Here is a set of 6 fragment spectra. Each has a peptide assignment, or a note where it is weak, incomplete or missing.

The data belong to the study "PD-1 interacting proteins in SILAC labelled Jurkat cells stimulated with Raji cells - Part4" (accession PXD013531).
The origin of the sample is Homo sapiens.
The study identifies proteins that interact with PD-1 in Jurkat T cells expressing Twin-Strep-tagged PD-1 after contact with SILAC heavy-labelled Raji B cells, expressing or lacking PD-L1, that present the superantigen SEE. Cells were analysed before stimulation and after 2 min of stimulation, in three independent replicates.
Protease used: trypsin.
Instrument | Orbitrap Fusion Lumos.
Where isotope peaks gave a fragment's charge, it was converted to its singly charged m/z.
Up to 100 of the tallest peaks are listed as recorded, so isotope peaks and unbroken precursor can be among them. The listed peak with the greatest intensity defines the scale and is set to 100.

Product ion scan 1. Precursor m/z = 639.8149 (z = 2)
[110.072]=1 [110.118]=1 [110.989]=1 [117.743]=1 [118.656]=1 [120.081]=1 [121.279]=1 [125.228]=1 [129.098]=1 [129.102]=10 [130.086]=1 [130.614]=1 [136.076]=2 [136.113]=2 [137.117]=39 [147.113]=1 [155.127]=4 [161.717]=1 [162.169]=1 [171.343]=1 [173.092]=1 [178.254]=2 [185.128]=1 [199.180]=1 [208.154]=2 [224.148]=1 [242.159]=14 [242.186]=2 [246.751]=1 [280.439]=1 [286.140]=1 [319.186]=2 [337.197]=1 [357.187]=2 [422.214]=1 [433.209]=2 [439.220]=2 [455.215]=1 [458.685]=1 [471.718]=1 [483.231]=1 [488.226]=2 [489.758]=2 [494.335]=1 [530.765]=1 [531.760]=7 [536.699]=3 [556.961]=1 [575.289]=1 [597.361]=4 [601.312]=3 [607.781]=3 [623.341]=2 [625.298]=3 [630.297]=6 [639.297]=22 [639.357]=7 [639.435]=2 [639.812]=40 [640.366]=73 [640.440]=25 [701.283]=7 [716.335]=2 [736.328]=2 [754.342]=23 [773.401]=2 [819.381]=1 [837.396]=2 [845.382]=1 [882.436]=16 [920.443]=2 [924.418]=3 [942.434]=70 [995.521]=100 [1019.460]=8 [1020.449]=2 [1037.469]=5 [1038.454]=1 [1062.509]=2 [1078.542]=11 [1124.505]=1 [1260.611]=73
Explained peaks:
137.117 y1-H2O
155.127 y1
173.092 a2
224.148 y2-H2O
242.159 y2
319.186 b3-H2O
337.197 b3
357.187 y3
455.215 internal-PEDL
471.718 y8^2
488.226 y4
530.765 y9-H2O^2
575.289 y10^2
601.312 y5
639.812 precursor^2
701.283 internal-PEDLMD
716.335 y6
845.382 y7
924.418 y8-H2O
942.434 y8
1019.460 b9-H2O
1020.449 b9-NH3
1037.469 b9
1078.542 y9
1124.505 b10
Best match: EAK[+8.0142]PEDLMDSK[+8.0142]
Estimated probability: 0.99

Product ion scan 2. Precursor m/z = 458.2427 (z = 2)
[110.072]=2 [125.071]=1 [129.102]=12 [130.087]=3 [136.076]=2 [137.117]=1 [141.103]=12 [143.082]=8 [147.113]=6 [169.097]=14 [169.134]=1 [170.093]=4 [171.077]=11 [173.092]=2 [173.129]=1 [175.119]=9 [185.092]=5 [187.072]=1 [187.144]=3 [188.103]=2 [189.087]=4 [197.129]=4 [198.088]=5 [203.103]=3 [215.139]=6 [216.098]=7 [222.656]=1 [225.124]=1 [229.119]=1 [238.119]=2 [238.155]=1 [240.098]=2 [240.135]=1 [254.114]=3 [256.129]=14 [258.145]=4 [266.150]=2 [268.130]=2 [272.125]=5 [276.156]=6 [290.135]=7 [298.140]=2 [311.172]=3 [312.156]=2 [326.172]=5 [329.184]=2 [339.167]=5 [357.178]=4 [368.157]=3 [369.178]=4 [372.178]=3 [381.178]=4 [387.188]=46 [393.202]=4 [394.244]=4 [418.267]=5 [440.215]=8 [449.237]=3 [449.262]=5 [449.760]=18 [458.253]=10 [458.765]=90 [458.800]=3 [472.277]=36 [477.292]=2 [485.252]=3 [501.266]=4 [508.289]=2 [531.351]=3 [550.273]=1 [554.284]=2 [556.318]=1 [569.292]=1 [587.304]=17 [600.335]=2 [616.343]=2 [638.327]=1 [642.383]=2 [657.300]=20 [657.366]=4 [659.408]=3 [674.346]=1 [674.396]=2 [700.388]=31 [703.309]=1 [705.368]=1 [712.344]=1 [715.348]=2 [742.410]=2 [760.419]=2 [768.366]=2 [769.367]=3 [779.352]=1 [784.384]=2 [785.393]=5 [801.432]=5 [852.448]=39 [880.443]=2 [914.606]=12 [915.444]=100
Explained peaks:
129.102 y1-H2O
130.087 y1-NH3
147.113 y1
188.103 a2
198.088 b2-H2O
216.098 b2
258.145 y2-H2O
276.156 y2
311.172 b3-H2O
312.156 internal-DPV
326.172 internal-LDP
329.184 b3
449.237 precursor-H2O^2
472.277 y4
569.292 y5-H2O
587.304 y5
700.388 y6
769.367 b7
801.432 y7
Best match: [+57.0215]-GTLDPVEK
Estimated probability: 0.85

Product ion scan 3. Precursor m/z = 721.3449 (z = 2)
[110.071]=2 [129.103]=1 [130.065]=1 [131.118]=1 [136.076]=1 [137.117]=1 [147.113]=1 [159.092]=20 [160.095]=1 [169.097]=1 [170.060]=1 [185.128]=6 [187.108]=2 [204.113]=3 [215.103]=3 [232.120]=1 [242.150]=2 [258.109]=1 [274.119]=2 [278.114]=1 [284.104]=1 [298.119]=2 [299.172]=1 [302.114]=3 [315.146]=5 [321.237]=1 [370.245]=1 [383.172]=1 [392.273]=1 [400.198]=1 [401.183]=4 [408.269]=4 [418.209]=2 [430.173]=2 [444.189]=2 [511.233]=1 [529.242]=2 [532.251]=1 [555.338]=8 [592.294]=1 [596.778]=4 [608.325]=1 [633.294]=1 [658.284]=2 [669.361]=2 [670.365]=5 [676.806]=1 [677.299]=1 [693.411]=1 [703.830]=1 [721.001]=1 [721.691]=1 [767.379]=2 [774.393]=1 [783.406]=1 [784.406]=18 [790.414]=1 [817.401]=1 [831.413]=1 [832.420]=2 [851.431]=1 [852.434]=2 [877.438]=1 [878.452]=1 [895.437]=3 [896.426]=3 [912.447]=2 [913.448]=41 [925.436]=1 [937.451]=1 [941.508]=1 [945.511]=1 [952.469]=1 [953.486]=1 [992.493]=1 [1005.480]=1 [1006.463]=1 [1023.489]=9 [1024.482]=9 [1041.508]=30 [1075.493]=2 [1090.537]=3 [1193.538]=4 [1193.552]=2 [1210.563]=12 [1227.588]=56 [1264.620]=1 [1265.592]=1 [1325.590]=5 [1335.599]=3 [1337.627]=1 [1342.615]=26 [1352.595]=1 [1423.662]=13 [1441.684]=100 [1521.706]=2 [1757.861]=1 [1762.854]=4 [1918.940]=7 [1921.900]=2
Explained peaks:
159.092 W immonium
160.095 W immonium isotope
185.128 y1
187.108 a2
215.103 b2
258.109 internal-QE
274.119 internal-DW-CO
302.114 internal-DW
315.146 internal-WQ
321.237 y2
383.172 b3-H2O
401.183 b3
408.269 y3
430.173 internal-DWQ
444.189 internal-WQE
511.233 b4-H2O
529.242 b4
555.338 y4
658.284 b5
670.365 y5
767.379 y6-NH3
784.406 y6
895.437 y7-H2O
896.426 y7-NH3
913.448 y7
1041.508 y8
1210.563 y9-NH3
1227.588 y9
1325.590 y10-NH3
1342.615 y10
1441.684 precursor
Best match: VDWQENDFSK[+8.0142]R[+10.0083]
Estimated probability: 0.99

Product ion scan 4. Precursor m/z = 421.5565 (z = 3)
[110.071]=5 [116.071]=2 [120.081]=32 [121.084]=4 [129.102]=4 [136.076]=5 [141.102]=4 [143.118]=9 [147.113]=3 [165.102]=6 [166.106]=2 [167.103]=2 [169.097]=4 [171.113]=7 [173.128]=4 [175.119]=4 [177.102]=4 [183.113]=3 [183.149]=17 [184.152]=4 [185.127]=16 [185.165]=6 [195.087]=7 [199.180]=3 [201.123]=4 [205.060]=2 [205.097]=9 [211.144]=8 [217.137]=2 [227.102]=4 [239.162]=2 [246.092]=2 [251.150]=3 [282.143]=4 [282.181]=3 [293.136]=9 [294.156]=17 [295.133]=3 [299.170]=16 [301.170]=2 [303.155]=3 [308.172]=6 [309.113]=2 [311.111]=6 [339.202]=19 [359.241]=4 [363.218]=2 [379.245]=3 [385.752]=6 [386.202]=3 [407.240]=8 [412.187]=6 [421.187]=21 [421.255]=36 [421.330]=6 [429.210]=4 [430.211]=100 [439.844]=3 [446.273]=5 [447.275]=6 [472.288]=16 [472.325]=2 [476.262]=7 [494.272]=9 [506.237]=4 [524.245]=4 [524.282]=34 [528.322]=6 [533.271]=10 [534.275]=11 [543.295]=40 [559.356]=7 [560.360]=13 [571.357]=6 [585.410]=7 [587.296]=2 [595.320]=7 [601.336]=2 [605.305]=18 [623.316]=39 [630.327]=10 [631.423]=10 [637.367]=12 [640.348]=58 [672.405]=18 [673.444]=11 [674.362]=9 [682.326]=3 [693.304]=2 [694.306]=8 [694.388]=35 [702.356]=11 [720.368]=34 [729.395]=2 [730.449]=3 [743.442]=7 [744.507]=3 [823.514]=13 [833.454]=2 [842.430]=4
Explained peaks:
110.071 H immonium
129.102 a2
173.128 internal-LS-CO
183.113 internal-LS-H2O
183.149 internal-PL-CO
184.152 internal-PL-CO isotope
185.127 y1
195.087 internal-GH
201.123 internal-LS
211.144 internal-PL
227.102 internal-EP
246.092 internal-MN
251.150 internal-HL
282.143 y2-NH3
294.156 b3
299.170 y2
303.155 b6-H2O^2
308.172 internal-GHL
379.245 a4
407.240 b4
430.211 y3
476.262 b5-H2O
494.272 b5
543.295 y4
595.320 a6
605.305 b6-H2O
623.316 b6
640.348 y5
702.356 b7-H2O
720.368 b7
833.454 b8
Best match: VGHLSEPLMNR[+10.0083]
Estimated probability: 0.99

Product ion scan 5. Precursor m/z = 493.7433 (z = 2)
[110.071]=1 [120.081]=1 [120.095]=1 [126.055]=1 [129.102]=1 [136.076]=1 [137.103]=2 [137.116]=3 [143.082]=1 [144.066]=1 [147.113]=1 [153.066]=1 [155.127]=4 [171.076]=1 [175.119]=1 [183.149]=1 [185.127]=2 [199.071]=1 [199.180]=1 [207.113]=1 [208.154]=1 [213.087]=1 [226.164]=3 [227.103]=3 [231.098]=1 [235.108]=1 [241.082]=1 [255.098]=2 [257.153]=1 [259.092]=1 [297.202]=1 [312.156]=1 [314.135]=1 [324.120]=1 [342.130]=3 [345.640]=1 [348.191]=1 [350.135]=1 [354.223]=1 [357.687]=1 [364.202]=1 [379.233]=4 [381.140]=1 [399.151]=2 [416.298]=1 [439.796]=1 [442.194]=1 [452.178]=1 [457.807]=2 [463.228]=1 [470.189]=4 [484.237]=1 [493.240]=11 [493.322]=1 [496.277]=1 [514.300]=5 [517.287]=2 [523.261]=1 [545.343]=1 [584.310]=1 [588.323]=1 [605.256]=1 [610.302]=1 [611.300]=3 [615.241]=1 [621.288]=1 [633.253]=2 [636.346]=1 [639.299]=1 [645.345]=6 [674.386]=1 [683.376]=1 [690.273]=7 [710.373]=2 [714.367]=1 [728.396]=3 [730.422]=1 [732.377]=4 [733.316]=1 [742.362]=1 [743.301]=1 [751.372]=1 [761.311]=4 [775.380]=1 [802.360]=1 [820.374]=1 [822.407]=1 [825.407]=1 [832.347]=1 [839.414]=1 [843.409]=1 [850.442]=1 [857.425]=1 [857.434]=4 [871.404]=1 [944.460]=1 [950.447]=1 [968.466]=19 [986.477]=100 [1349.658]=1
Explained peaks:
136.076 Y immonium
185.127 y1
231.098 a2
241.082 b2-H2O
259.092 b2
348.191 y2
514.300 y3
611.300 a5
621.288 b5-H2O
639.299 b5
728.396 y5
802.360 b6
857.434 y6
986.477 precursor
Best match: EEVDR[+10.0083]YR[+10.0083]
Estimated probability: 0.55

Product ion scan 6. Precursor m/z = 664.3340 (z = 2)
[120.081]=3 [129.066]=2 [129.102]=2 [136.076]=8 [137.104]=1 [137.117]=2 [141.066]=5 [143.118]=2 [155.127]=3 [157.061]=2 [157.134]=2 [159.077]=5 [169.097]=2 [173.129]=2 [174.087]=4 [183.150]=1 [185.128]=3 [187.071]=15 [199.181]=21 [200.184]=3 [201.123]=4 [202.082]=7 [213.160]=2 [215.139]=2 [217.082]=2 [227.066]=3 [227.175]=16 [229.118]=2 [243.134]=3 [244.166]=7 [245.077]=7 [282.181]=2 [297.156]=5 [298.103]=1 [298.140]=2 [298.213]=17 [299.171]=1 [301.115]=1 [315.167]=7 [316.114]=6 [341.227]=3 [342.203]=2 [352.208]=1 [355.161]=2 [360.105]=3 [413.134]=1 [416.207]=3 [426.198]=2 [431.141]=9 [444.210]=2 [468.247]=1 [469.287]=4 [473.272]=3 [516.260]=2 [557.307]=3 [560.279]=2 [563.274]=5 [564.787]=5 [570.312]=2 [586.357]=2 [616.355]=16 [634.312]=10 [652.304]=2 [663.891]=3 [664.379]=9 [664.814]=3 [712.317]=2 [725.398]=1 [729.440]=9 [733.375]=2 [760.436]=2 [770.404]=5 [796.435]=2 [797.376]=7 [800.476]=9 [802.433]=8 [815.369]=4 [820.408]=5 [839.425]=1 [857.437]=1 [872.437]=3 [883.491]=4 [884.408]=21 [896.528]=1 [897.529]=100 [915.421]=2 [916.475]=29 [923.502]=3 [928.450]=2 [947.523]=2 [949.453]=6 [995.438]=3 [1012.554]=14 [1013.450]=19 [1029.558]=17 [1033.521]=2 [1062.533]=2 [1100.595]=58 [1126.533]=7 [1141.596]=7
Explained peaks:
120.081 F immonium
137.117 y1-H2O
155.127 y1
159.077 a2
187.071 b2
282.181 internal-PAL
297.156 internal-QSV-H2O
298.103 b3-H2O
315.167 internal-QSV
316.114 b3
341.227 y3
360.105 internal-DED
413.134 b4-H2O
431.141 b4
469.287 y4
557.307 internal-PALFQ
616.355 y5
712.317 b7
729.440 y6
800.476 y7
897.529 y8
1012.554 y9
1141.596 y10
Best match: ADEDPALFQSVK[+8.0142]
Estimated probability: 0.99